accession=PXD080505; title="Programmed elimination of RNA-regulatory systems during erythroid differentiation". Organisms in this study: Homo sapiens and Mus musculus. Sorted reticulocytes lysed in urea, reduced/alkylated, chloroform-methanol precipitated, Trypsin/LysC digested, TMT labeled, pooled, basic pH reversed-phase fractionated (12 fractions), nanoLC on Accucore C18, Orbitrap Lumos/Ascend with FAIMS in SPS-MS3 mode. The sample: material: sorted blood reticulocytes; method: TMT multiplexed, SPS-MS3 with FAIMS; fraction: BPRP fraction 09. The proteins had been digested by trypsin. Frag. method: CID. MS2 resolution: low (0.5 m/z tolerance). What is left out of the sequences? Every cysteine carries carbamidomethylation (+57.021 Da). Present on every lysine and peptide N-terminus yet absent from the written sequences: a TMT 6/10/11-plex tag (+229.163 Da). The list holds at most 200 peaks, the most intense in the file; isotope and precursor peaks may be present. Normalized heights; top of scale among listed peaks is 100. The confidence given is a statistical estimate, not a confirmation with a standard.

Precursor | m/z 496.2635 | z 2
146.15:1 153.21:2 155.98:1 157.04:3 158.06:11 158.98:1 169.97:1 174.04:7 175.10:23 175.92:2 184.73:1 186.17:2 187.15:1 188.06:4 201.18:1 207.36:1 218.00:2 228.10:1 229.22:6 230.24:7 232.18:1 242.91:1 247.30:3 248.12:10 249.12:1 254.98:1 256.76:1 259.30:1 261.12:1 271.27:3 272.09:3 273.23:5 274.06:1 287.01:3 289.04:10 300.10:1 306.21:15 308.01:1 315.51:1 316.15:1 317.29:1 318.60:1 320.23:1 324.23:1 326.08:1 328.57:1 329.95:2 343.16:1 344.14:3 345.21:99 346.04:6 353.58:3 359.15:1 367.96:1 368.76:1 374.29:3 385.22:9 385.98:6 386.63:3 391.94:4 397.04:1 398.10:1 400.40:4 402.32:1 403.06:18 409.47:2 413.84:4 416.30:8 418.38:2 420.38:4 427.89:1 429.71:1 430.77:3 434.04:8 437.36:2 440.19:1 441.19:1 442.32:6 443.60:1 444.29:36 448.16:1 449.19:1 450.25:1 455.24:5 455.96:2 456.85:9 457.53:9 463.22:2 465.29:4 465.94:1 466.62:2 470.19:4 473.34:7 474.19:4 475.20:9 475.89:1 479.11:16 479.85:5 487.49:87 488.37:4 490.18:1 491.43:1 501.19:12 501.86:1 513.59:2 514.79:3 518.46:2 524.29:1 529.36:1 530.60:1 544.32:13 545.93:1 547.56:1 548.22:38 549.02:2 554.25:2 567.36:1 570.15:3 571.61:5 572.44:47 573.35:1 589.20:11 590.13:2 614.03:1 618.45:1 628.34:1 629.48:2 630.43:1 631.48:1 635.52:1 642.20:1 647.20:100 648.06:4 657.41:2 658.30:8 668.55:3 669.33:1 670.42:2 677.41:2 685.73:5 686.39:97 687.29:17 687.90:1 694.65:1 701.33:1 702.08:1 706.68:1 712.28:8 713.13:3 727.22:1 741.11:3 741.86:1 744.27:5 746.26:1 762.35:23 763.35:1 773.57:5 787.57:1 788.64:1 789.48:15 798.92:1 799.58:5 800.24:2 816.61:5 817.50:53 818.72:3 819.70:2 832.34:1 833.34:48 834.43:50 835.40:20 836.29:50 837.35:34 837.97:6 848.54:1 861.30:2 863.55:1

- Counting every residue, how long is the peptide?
  The peptide is 7 residues long.

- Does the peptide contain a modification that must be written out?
  None.

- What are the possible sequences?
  {"DVGANMR": 0.95}

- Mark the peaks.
  158.06 -> y1-NH3, 175.10 -> y1, 306.21 -> y2, 345.21 -> b1, 416.30 -> a2, 444.29 -> b2, 473.34 -> a3, 487.49 -> prec-H2O²⁺, 501.19 -> b3, 544.32 -> a4, 548.22 -> y5, 549.02 -> y5+i, 572.44 -> b4, 573.35 -> b4+i, 647.20 -> y6, 648.06 -> y6+i, 686.39 -> b5, 687.29 -> b5+i, 789.48 -> a6, 817.50 -> b6

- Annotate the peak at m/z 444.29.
  m/z 444.29: b2, the first 2 residues (DV), charge 1+.

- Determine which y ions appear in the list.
  y1, y2, y5 and y6.

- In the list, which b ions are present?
  b1, b2, b3, b4, b5 and b6.